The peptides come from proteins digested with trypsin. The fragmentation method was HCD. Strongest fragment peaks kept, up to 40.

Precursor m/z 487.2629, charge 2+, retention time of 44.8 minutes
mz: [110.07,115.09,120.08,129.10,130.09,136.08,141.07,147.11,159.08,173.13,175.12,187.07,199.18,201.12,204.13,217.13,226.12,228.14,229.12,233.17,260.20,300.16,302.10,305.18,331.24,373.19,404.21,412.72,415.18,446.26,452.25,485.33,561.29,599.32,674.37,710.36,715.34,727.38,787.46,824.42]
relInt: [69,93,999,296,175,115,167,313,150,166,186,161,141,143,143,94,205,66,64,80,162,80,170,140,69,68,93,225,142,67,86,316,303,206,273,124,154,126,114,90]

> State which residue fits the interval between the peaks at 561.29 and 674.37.
The distance between the peaks is 113.08, which fits the residue mass of leucine or isoleucine (L/I), 113.08.

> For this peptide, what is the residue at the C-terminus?
K, lysine.

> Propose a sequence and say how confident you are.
{"ADLIDDALK": "99%"}

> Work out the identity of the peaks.
y1	147.11
y2	260.20
y3	331.24
y4	446.26
y5	561.29
y6	674.37
y7	787.46
b2	187.07
b3	300.16
y1-H2O	129.10
y1-NH3	130.09
a2	159.08
internal DDA	302.10
internal IDDA	415.18
Probably co-isolated: FPQFFTGK (2+, m/z 486.25): y2 204.13, y3 305.18, b3 373.19, y4 452.25, y5 599.32, y6 727.38